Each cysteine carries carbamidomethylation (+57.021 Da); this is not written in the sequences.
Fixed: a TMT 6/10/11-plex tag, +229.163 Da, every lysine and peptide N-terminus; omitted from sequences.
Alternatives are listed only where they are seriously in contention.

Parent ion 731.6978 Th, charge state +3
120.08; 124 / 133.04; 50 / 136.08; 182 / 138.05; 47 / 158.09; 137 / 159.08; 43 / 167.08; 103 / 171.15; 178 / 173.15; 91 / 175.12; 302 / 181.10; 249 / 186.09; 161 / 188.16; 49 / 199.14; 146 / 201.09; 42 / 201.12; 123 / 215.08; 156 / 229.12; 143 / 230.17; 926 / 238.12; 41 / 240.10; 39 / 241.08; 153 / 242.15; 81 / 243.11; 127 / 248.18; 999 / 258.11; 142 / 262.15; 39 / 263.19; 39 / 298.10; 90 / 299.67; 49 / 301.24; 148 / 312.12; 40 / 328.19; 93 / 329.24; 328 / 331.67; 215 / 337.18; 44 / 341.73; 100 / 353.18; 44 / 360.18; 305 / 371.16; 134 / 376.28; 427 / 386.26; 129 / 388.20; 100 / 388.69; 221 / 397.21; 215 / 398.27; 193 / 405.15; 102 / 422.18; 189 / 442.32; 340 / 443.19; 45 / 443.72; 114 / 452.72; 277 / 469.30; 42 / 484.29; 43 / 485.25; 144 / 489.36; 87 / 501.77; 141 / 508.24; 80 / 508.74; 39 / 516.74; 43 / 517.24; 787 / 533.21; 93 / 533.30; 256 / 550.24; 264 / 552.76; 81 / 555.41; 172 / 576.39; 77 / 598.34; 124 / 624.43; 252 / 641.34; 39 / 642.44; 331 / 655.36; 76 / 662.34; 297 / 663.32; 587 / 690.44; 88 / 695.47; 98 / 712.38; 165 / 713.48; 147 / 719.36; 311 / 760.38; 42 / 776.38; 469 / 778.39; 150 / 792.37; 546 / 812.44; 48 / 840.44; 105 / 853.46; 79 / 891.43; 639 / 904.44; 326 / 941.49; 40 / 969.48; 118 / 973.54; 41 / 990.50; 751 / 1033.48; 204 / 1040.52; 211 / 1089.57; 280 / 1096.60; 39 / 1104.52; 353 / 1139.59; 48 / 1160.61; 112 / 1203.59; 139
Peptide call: VGM[+15.9949]EGGQEAVVVELQCSR
Confidence in the match: 0.99
Elemental formula: C87[13C]4H154N25[15N]O32S2
Mass error: -2.4 ppm
Explained intensity: 49%
Bond coverage: 17 of 17
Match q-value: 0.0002
Species: Homo sapiens
Residues the ladder does not order: none
Annotated peaks: {"175.12": "y1", "262.15": "y2", "422.18": "y3", "550.24": "y4", "663.32": "y5", "792.37": "y6", "891.43": "y7", "990.50": "y8", "1089.57": "y9", "1160.61": "y10", "329.24": "b1", "386.26": "b2", "533.30": "b3", "662.34": "b4", "719.36": "b5", "776.38": "b6", "904.44": "b7", "1033.48": "b8", "1104.52": "b9", "1203.59": "b10", "158.09": "y1-17", "405.15": "y3-17", "533.21": "y4-17", "469.30": "b3-64", "598.34": "b4-64", "655.36": "b5-64", "712.38": "b6-64", "840.44": "b7-64", "969.48": "b8-64", "1040.52": "b9-64", "1139.59": "b10-64", "301.24": "a1", "243.11": "int GGQ", "328.19": "int VVE", "133.04": "imm. C(cam)", "230.17": "whole tag"}

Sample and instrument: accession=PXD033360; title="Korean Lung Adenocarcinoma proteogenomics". Sample origin: Homo sapiens. Experimental condition: material: lung tissue; clinical group: never-smoker lung adenocarcinoma without EGFR or ALK alteration; extract: tryptic peptides, high-pH reversed-phase fraction, global proteome; fraction: 1. The peptides come from proteins digested with trypsin. Acquisition details: instrument Q Exactive, fragmentation HCD.